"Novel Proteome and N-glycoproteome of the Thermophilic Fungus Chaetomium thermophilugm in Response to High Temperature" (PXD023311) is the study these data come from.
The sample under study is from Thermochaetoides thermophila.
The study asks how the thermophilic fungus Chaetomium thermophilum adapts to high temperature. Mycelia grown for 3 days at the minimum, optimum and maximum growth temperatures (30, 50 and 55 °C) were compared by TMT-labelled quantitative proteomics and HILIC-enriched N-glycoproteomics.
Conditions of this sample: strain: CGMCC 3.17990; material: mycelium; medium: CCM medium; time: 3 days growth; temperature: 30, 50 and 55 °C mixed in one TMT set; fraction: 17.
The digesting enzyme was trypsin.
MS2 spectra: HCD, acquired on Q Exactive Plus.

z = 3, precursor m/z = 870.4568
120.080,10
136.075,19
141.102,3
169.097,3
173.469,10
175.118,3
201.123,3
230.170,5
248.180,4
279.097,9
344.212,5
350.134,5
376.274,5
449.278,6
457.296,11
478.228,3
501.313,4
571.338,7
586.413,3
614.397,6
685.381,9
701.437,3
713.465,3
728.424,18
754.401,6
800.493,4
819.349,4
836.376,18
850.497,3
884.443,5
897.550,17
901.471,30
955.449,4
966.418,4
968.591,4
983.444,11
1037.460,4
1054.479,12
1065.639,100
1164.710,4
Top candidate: [TMT6plex]-NLNNC[Trioxidation]FAYDLVPAPSVLAAALR
Estimated confidence: 0.90
Could also be: none
Modified residues: a TMT 6/10/11-plex tag on the N-terminus and trioxidation on C5 | Molecular formula: C113[13C]4H186N29[15N]O35S | Calculated monoisotopic mass: 2608.3522 Da | Intensity explained: 76% | Backbone bonds with an ion: 16 of 21 | Source protein: Cytochrome c oxidase subunit 6, mitochondrial (CTHT_0028390, G0S7J7) | Residues: 77-98 | Stretches of unproven order: Y8-L10, A18-L21
Peak identities: 175.12 = y1, 501.31 = y5, 614.40 = y6, 713.47 = y7, 800.49 = y8, 897.55 = y9, 449.28 = y9++, 968.59 = y10, 1065.64 = y11, 1164.71 = y12, 344.21 = b1, 457.30 = b2, 571.34 = b3, 685.38 = b4, 836.38 = b5, 983.44 = b6, 1054.48 = b7, 819.35 = b5-NH3, 966.42 = b6-NH3, 1037.46 = b7-NH3, 955.45 = a6, 141.10 = int. PA-CO, 169.10 = int. PA, 279.10 = int. YD, 350.13 = int. AYD, 120.08 = immonium F, 136.08 = immonium Y, 230.17 = whole tag